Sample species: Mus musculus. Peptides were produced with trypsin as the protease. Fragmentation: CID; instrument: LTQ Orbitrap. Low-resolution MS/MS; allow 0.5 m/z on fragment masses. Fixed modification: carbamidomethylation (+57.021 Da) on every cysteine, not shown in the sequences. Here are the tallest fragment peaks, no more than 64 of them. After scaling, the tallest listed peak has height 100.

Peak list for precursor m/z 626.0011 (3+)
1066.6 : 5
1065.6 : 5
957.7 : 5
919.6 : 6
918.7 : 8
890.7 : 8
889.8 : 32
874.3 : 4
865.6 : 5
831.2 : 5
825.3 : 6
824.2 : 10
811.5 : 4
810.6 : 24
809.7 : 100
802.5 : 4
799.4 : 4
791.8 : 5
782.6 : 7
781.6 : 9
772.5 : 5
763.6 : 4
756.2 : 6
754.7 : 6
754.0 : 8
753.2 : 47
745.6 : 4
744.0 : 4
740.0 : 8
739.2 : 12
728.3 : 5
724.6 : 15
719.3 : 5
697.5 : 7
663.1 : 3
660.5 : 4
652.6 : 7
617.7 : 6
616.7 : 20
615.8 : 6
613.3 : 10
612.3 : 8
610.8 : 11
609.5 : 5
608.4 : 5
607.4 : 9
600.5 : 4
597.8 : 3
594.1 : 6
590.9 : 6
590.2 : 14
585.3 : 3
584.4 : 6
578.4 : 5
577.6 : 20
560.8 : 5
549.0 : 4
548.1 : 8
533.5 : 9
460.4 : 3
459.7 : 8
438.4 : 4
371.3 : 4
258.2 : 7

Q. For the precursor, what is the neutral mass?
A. With 1.00728 as the proton mass, (m/z − 1.00728) × 3 = 1874.981 Da.

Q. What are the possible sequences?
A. PCIGGVILFHETLYEK
Match confidence: 90%
Could also be: none

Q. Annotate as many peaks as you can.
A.
590.2 y9^2
753.2 y13^2
809.7 y14^2
889.8 y15^2
371.3 b3
584.4 b6
697.5 b7
957.7 b9
548.1 b10^2
663.1 b12^2
865.6 b15^2

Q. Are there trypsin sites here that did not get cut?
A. Missed cleavages: none.

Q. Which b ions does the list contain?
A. b3, b6, b7, b9, b10, b12 and b15.

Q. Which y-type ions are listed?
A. y9, y13, y14 and y15.